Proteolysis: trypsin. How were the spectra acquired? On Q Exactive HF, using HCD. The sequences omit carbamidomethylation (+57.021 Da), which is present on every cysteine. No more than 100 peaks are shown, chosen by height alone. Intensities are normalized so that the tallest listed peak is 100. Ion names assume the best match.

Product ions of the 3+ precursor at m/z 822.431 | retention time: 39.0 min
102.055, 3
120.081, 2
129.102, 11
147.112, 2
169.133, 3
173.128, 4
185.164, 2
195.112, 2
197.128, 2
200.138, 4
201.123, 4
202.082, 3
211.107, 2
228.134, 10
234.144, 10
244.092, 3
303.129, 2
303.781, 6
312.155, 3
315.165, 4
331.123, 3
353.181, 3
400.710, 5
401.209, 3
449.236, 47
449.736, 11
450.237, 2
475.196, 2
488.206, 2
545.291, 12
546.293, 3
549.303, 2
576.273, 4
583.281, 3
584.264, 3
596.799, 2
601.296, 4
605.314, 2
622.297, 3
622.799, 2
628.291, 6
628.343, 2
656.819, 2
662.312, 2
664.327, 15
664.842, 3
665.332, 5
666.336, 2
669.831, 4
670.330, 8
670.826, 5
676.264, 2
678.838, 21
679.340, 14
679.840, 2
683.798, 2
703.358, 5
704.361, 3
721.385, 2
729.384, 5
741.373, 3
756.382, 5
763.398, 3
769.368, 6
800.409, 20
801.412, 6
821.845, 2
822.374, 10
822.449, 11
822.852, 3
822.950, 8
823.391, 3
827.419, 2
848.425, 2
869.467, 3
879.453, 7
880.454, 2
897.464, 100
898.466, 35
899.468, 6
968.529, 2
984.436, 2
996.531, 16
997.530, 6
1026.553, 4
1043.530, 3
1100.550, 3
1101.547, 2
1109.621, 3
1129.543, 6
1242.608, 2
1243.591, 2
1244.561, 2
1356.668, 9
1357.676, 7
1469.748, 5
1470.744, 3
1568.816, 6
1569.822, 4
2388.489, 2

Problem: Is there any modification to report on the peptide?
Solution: No modifications to list.

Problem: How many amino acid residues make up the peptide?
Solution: It contains 24 residues.

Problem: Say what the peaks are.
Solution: 147.112 is y1 +K; 234.144 is y2 +S; 545.291 is y5 +PVD; 703.358 is y7 +SA; 800.409 is y8 +P; 400.710 is y8++; 897.464 is y9 +P; 449.236 is y9++; 996.531 is y10 +V; 1109.621 is y11 +I; 228.134 is b2 +IN; 315.165 is b3 +S; 601.296 is b6 +NTA; 729.384 is b7 +K; 1026.553 is b10 +PSI; 1356.668 is b13 +SNE; 678.838 is b13++; 1469.748 is b14 +I; 1568.816 is b15 +V; 129.102 is y1-H2O; 879.453 is y9-H2O; 211.107 is b2-NH3; 583.281 is b6-H2O; 584.264 is b6-NH3; 605.314 is b12-H2O++; 669.831 is b13-H2O++; 670.330 is b13-NH3++; 200.138 is a2; 169.133 is int VP-CO; 173.128 is int SI-CO; 195.112 is int PP; 197.128 is int VP; 201.123 is int SI; 202.082 is int NS; 244.092 is int NE; 303.129 is int SNT; 312.155 is int PVD; 331.123 is int SNE; 353.181 is int PPSA; 549.303 is int PPSAPV; 628.291 is int PSISNE; 102.055 is immonium E; 401.209 is y8++ isotope; 449.736 is y9++ isotope; 450.237 is y9++ 2nd isotope; 546.293 is y5 isotope; 670.826 is b13-NH3++ isotope; 679.340 is b13++ isotope; 679.840 is b13++ 2nd isotope; 704.361 is y7 isotope; 801.412 is y8 isotope; 880.454 is y9-H2O isotope; 898.466 is y9 isotope; 899.468 is y9 2nd isotope; 997.530 is y10 isotope; 1357.676 is b13 isotope; 1470.744 is b14 isotope; 1569.822 is b15 isotope

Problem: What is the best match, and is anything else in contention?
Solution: INSNTAKPSISNEIVPPSAPVDSK
How sure: 99%

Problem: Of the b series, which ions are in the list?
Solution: b2, b3, b6, b7, b10, b13, b14 and b15.

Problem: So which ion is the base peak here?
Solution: The peak at m/z 897.464 is the ion y9, which here means the last 9 residues (PPSAPVDSK), charge 1+.